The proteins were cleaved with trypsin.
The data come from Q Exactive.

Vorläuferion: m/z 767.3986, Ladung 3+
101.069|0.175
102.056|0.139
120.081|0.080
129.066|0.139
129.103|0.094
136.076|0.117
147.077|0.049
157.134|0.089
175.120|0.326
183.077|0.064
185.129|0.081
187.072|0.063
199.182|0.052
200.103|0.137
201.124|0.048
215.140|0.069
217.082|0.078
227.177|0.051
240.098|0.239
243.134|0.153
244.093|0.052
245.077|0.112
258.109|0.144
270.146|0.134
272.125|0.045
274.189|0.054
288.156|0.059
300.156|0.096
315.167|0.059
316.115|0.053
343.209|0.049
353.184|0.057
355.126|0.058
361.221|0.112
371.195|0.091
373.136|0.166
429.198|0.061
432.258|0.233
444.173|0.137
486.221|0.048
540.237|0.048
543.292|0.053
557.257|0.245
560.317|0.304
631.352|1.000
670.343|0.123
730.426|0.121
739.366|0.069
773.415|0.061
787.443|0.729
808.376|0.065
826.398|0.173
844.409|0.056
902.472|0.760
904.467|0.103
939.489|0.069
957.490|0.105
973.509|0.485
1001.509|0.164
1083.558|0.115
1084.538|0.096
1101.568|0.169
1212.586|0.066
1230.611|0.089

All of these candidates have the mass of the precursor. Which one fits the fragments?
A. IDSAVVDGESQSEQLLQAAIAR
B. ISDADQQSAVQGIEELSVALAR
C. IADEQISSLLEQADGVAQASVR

Answer: C
Matched b and y ion counts: 2 for A, 3 for B and 19 for C.

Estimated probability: 0.99
Ions assigned: 102.056 = immonium E; 157.134 = a2; 175.120 = y1; 185.129 = b2; 187.072 = internal AD; 199.182 = internal LL-CO; 200.103 = internal QA; 201.124 = internal IS; 215.140 = internal LE-CO; 217.082 = internal DE-CO; 227.177 = internal LL; 240.098 = internal EQ-H2O; 243.134 = internal LE; 244.093 = internal ADG; 245.077 = internal DE; 258.109 = internal EQ; 270.146 = internal ISS-H2O; 272.125 = internal DGV; 274.189 = y2; 288.156 = internal ISS; 300.156 = b3; 316.115 = internal ADE; 343.209 = y3-H2O; 353.184 = internal EQI-H2O; 355.126 = internal DEQ-H2O; 361.221 = y3; 371.195 = internal EQI; 373.136 = internal DEQ; 429.198 = b4; 432.258 = y4; 444.173 = internal ADEQ; 486.221 = internal DEQI; 540.237 = b5-NH3; 543.292 = y5-NH3; 557.257 = b5; 560.317 = y5; 631.352 = y6; 670.343 = b6; 730.426 = y7; 739.366 = b7-H2O; 787.443 = y8; 826.398 = b8-H2O; 844.409 = b8; 902.472 = y9; 939.489 = b9-H2O; 957.490 = b9; 973.509 = y10; 1083.558 = y11-H2O; 1084.538 = y11-NH3; 1101.568 = y11; 1230.611 = y12